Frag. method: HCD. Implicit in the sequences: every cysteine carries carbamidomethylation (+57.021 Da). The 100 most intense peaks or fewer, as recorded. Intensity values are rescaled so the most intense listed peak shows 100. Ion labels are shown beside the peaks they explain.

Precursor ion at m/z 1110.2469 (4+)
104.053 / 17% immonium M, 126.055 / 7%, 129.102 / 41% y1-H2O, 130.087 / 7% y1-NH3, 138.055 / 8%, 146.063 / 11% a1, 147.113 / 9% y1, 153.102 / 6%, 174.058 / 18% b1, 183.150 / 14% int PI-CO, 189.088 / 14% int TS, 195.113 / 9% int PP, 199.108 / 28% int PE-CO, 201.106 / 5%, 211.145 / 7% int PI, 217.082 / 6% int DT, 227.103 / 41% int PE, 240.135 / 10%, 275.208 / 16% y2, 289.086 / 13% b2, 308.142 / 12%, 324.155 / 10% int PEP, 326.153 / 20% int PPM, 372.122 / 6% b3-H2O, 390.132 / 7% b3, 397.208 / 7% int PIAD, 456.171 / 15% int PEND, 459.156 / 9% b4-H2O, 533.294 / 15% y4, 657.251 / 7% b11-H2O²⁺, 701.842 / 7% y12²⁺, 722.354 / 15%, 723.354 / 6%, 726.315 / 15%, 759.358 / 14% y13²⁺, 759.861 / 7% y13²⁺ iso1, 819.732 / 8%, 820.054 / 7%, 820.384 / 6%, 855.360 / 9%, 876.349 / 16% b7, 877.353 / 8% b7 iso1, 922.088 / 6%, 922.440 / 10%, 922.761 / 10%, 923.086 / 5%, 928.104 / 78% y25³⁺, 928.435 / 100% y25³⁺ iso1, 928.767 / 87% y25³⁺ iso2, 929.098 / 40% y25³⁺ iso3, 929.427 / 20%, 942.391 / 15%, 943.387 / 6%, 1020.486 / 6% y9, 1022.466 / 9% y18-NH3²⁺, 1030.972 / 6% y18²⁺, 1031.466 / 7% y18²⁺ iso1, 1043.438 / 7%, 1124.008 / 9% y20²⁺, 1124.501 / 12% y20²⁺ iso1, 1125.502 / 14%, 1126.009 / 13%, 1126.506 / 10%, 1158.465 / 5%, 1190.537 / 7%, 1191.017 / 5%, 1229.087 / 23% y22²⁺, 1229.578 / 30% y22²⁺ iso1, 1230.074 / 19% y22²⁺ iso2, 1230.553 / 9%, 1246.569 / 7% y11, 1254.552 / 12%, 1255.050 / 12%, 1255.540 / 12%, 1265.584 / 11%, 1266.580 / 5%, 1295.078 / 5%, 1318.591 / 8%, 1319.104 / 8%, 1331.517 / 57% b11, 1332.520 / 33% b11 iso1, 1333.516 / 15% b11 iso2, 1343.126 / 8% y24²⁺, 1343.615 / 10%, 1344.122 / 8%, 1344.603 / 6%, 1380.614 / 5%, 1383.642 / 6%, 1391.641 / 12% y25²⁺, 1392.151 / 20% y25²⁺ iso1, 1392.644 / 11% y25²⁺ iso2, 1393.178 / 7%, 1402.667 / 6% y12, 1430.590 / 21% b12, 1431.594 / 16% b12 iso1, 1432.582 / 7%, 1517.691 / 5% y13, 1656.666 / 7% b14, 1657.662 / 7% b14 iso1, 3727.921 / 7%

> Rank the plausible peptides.
[+42.0106]-MDTSENRPENDVPEPPMPIADQVSNDDRPEGSVEDEEKK [99%]

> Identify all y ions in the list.
y1, y2, y4, y9, y11, y12, y13, y18, y20, y22, y24 and y25.

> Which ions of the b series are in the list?
b1, b2, b3, b7, b11, b12 and b14.

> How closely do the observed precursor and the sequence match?
Expected m/z 1110.2447; deviation +2.0 ppm.

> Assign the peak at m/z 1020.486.
The peak at m/z 1020.486 comes from y9, that is, the last 9 residues (GSVEDEEKK), charge 1+.